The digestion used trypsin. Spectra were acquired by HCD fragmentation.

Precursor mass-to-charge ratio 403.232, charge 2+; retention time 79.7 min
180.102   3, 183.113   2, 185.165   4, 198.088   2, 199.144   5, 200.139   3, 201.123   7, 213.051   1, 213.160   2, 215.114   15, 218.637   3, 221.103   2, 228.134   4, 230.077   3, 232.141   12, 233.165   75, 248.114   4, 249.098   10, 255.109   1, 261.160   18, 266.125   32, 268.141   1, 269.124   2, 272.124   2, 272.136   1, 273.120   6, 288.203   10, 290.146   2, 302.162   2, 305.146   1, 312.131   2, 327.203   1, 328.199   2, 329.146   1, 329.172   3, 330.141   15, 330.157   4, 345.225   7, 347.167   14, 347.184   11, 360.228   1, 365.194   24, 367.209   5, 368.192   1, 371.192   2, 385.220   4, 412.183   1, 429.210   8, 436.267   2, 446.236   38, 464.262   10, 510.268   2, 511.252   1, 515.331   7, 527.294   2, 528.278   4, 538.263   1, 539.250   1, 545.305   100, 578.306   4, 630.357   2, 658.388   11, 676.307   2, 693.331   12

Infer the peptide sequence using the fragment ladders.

The precursor has m/z 403.232 and charge 2+, which gives a neutral mass of 804.449 Da.

y series from the C-terminal end, starting value H2O + H+ (19.018):
y2 290.146: +271.128 = a gap consistent with D + R
y3 347.167: +57.021 = G
y4 446.236: +99.069 = V
y5 545.305: +99.069 = V
y6 658.388: +113.083 = L/I
Last y ion to MH+: 147.07 = F

b series, reading in from the N-terminus, initial value a proton (1.007):
b2 261.160: +260.153 = a gap consistent with F + L/I
b3 360.228: +99.068 = V

Sequence with mass gaps: FLVVG[gap 271.128]. Mass does not tell L from I, so L stands for either.

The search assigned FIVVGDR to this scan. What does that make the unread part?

DR accounts for the 271.128 gap (calc. 271.128).
Total: 804.449 Da calculated, 804.449 Da from the precursor.

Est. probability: 99%
Labelled peaks:
| m/z | ion |
|---|---|
| 185.165 | internal IV-CO |
| 199.144 | internal VV |
| 213.160 | internal IV |
| 233.165 | a2 |
| 261.160 | b2 |
| 272.124 | internal VGD |
| 272.136 | y2-H2O |
| 273.120 | y2-NH3 |
| 290.146 | y2 |
| 330.141 | y3-NH3 |
| 347.167 | y3 |
| 360.228 | b3 |
| 371.192 | internal VVGD |
| 429.210 | y4-NH3 |
| 446.236 | y4 |
| 527.294 | y5-H2O |
| 528.278 | y5-NH3 |
| 545.305 | y5 |
| 658.388 | y6 |